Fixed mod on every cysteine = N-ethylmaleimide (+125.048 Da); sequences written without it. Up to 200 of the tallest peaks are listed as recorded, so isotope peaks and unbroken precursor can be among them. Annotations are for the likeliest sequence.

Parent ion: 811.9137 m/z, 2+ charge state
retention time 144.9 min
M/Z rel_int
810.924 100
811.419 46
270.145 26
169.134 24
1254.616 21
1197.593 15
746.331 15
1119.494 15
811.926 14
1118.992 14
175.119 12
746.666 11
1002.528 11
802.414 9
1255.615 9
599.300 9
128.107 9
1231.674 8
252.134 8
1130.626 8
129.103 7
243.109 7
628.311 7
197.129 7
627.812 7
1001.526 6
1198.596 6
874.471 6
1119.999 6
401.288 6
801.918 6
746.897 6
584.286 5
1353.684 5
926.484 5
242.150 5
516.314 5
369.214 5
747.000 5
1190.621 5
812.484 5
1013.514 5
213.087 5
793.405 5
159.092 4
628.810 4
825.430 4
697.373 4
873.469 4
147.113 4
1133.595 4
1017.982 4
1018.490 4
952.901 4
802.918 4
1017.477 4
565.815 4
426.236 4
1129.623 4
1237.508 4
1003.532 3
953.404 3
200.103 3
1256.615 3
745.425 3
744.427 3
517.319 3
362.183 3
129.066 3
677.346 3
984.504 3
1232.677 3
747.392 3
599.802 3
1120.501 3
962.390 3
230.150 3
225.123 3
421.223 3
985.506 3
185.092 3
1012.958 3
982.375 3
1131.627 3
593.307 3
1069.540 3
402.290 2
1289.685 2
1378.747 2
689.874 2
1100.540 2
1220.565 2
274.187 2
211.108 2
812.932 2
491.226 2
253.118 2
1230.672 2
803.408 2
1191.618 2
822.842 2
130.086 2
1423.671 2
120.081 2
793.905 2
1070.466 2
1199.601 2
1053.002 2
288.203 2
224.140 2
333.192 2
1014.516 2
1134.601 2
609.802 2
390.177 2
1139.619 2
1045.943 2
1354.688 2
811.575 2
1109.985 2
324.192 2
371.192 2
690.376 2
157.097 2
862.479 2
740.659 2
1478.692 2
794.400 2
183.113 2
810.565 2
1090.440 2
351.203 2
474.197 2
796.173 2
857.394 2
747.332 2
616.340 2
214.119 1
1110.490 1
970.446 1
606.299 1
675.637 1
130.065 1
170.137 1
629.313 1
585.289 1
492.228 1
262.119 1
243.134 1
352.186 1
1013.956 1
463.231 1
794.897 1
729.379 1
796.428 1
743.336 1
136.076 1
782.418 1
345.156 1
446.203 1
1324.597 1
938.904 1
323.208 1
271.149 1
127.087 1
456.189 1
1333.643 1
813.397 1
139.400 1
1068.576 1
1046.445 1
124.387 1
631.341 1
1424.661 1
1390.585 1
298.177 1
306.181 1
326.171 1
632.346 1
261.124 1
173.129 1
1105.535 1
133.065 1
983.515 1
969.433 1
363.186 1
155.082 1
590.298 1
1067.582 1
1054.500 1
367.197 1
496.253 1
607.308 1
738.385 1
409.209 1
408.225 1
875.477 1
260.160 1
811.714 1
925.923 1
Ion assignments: y1+ +R (175.119), y2+ +V (274.187), y3+ +M[Oxidation] (421.223), y4+ +Y (584.286), y5+ +L (697.373), y6+ +Q (825.430), y7+ +T (926.484), y8+ +S (1013.514), y9+ +S (1100.540), y10+ +P (1197.593), y10++ (599.300), y11+ +G (1254.616), y11++ (627.812), y12+ +V (1353.684), y12++ (677.346), b2+ +[Acetyl]-LN (270.145), b3+ +V (369.214), b4+ +G (426.236), y7-CH4SO+ (862.479), y10-CH4SO+ (1133.595), y10-H2O++ (590.298), y11-CH4SO+ (1190.621), y12-CH4SO+ (1289.685), b2-H2O+ (252.134), b2-NH3+ (253.118), b3-H2O+ (351.203), b3-NH3+ (352.186), b4-H2O+ (408.225), b4-NH3+ (409.209), a1+ (128.107), a2+ (242.150), imm Y (136.076), b2+ M+1 (271.149), y4+ M+1 (585.289), y10++ M+1 (599.802), y11++ M+1 (628.311), y11++ M+2 (628.810), y11++ M+3 (629.313), y8+ M+1 (1014.516), y10-CH4SO+ M+1 (1134.601), y11-CH4SO+ M+1 (1191.618), y10+ M+1 (1198.596), y10+ M+2 (1199.601), y11+ M+1 (1255.615), y11+ M+2 (1256.615), y12+ M+1 (1354.688)
Top candidate: [Acetyl]-LNVGPSSTQLYM[Oxidation]VR
Certainty: toss-up

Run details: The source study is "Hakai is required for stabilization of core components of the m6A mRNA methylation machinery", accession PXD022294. Biological source: Drosophila melanogaster. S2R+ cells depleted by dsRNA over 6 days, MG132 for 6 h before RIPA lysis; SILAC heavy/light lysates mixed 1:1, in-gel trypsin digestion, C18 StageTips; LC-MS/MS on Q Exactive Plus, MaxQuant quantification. Sample conditions: strain: S2R+; material: cells; genotype: control knockdown (lacZ dsRNA). Protein cleavage by trypsin. Note that the data were acquired on Q Exactive Plus with HCD fragmentation.